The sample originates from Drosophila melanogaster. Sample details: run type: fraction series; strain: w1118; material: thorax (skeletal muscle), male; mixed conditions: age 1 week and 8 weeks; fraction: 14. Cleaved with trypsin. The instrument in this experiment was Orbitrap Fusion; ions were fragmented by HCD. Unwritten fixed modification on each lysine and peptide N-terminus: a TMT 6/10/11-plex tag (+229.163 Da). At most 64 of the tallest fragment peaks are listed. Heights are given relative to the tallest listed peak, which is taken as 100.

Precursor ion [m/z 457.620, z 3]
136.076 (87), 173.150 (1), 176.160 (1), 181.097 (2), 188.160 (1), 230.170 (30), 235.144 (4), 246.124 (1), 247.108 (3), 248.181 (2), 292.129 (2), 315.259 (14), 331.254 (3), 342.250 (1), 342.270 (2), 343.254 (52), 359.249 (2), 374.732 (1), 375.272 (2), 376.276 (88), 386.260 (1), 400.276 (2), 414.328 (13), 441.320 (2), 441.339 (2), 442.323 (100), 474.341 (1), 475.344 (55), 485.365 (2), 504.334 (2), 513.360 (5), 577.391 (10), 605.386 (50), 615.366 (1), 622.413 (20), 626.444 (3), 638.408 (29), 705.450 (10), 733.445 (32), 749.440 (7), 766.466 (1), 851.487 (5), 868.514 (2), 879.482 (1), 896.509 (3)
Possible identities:
#1 LVYQYVK (99%)
Molecular formula: C61[13C]8H109N11[15N]2O15; Monoisotopic mass: 1369.8375 Da; Matched intensity: 89%; Bonds covered: 6 of 6; Observed mass: 1369.838 Da; Order not shown by the fragments: none
Assignments: 136.076 = imm. Y, 230.170 = whole tag, 292.129 = internal YQ, 315.259 = a1, 343.254 = b1, 359.249 = y1-NH3, 376.276 = y1, 414.328 = a2, 442.323 = b2, 475.344 = y2, 577.391 = a3, 605.386 = b3, 638.408 = y3, 705.450 = a4, 733.445 = b4, 749.440 = y4-NH3, 766.466 = y4, 868.514 = a5, 879.482 = b5-NH3, 896.509 = b5